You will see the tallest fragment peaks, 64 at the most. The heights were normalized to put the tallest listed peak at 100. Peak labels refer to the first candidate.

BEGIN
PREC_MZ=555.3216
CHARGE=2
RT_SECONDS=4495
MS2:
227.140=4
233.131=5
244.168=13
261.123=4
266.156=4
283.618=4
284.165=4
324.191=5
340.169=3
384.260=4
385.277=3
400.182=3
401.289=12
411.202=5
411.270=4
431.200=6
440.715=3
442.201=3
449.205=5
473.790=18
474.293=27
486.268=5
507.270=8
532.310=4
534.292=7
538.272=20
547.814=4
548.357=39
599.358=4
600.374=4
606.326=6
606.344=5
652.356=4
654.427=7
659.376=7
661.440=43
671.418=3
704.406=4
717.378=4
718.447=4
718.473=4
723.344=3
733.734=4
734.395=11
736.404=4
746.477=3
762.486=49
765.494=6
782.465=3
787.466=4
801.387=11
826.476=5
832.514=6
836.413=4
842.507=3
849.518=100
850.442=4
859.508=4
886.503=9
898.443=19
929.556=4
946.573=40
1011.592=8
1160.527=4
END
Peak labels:
- y7, 849.52
- y6, 762.49
- y5, 661.44
- y8, 946.57
- y4, 548.36
- y8 2+, 473.79
- y3, 401.29
- int PSTLFL, 659.38
- a2, 233.13
- b4, 449.21
- y3-NH3, 384.26
- b2, 261.12
Top hit: YPSTLFLLR [very strong]
Modified residues: none
Mass error: +0.5 ppm
Share of listed intensity explained: 51%
Cleavages seen: 6 of 8
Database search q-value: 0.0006
Measured neutral mass: 1108.629 Da
Peptide ends: one end was not made by the enzyme
Residues the ladder does not order: L7-R9

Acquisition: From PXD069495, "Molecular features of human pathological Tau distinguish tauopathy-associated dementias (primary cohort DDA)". The sample material stems from Homo sapiens. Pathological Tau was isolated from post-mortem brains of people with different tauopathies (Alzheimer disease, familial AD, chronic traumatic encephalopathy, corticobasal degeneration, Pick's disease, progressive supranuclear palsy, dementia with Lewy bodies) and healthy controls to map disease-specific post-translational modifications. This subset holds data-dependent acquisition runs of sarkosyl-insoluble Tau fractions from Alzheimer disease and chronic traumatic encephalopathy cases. Sample details: material: cerebral cortex; clinical group: Alzheimer disease; extract: sarkosyl-insoluble fraction. Cleavage enzyme: trypsin. Acquisition instrument: timsTOF Pro.